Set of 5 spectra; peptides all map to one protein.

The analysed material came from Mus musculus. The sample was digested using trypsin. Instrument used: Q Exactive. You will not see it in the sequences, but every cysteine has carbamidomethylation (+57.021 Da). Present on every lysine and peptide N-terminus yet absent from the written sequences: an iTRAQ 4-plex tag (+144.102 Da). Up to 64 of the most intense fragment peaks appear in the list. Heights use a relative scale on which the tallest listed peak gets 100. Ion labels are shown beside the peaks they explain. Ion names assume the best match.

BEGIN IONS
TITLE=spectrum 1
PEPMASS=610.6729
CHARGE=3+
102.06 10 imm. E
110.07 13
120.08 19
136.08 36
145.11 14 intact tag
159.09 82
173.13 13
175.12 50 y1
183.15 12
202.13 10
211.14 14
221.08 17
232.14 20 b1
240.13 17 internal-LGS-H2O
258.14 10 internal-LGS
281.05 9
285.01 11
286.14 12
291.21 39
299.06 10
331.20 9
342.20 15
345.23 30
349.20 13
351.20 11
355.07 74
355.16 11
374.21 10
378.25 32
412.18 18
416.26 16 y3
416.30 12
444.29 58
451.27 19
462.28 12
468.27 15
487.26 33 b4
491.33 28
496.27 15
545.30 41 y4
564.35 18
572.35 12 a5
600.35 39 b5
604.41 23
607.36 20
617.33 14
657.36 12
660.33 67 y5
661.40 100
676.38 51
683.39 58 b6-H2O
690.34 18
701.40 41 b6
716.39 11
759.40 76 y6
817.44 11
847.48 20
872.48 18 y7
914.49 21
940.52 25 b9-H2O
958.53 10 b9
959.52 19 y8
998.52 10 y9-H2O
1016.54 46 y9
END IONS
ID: SPTGLTLGSLVDEIQR (99%)

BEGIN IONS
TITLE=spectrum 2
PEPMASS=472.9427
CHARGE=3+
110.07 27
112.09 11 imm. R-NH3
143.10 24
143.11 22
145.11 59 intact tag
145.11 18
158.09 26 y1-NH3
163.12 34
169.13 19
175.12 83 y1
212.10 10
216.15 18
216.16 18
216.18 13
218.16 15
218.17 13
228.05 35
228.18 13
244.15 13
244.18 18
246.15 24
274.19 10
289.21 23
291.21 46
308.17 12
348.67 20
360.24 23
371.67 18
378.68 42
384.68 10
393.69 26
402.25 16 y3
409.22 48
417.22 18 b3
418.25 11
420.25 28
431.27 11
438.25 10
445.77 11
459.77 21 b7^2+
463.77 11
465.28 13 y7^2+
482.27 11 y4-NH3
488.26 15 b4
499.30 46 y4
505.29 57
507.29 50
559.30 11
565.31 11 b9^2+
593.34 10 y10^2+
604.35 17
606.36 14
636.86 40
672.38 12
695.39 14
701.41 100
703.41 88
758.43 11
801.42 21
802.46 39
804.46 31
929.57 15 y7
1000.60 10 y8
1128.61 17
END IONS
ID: SGQASAKPNLR (99%)

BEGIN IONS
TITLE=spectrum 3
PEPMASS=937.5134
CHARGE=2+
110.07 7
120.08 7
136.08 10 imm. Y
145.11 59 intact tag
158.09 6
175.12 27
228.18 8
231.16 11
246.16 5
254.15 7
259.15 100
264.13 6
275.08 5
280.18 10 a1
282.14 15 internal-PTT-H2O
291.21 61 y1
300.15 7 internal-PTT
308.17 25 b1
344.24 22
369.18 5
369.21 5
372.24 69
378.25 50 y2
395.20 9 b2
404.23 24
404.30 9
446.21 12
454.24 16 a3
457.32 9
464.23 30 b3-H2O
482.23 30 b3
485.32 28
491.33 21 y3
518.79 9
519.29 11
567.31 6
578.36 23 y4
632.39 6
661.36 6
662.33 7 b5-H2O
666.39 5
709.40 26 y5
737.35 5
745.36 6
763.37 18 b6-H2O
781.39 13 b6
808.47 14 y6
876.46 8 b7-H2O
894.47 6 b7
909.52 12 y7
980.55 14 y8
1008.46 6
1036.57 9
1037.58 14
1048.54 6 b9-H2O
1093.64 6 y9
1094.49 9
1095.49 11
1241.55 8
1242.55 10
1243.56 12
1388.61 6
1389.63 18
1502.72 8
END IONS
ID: YSSPTTIATVMSLSK (99%)

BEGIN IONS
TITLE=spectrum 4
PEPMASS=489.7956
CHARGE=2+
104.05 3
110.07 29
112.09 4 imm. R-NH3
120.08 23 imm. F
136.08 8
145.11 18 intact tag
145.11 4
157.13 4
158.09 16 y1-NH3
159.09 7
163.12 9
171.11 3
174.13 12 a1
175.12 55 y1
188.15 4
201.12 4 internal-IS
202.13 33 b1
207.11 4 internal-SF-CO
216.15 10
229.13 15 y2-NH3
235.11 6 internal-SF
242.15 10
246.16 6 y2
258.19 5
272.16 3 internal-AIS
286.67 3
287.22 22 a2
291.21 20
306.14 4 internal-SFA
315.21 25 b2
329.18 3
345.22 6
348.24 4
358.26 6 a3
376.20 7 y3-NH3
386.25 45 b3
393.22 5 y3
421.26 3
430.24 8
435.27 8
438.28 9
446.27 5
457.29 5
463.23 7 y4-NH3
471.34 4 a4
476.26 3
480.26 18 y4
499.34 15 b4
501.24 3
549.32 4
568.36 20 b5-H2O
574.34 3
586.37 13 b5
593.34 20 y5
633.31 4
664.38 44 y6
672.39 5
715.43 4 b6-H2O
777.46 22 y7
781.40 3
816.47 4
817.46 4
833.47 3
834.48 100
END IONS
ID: GIAISFAR (99%)

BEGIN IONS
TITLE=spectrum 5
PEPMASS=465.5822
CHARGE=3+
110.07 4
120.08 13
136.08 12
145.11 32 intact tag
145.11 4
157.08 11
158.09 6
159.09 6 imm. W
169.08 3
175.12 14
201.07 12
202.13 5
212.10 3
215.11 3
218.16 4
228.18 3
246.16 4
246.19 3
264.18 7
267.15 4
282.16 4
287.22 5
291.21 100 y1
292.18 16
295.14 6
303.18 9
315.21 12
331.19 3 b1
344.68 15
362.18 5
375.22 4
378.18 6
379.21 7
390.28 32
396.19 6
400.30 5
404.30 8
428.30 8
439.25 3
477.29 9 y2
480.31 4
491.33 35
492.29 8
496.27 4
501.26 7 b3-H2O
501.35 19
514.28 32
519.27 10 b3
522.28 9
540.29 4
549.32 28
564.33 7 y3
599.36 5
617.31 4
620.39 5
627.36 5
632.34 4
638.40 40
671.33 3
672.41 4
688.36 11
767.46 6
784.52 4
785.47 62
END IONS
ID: WSTPSGASWK (98%)

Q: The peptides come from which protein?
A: Peroxisomal bifunctional enzyme (Ehhadh, Q9DBM2).

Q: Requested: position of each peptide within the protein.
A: SPTGLTLGSLVDEIQR (68-83), WSTPSGASWK (279-288), GIAISFAR (309-316), SGQASAKPNLR (349-359), YSSPTTIATVMSLSK (445-459).

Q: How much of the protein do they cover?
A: Sequence coverage is 8% (60 of 718 residues).